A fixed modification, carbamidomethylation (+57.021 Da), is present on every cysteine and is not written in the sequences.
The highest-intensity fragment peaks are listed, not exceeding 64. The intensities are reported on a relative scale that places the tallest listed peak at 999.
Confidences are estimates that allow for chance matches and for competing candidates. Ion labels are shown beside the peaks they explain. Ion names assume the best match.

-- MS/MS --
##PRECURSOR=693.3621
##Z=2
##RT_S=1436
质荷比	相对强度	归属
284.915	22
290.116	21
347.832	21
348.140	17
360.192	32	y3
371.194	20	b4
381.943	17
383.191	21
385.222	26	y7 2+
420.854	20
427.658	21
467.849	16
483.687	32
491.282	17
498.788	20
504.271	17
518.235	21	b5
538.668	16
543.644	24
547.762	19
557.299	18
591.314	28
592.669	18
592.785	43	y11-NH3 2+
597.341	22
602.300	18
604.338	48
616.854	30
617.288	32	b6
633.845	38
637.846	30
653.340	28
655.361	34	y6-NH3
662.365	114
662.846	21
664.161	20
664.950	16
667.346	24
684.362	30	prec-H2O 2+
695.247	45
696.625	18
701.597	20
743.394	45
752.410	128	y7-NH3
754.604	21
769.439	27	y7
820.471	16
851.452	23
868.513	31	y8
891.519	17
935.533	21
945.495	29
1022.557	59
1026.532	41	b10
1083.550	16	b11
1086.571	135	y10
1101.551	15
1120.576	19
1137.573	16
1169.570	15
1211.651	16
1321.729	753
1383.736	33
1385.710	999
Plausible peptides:
- AIDAM[+15.9949]VPVGRGQR (98%)
PTMs: oxidation on M5
Monoisotopic mass: 1384.7245 Da
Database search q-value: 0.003

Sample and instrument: Enzyme: trypsin. The instrument in this experiment was timsTOF Pro.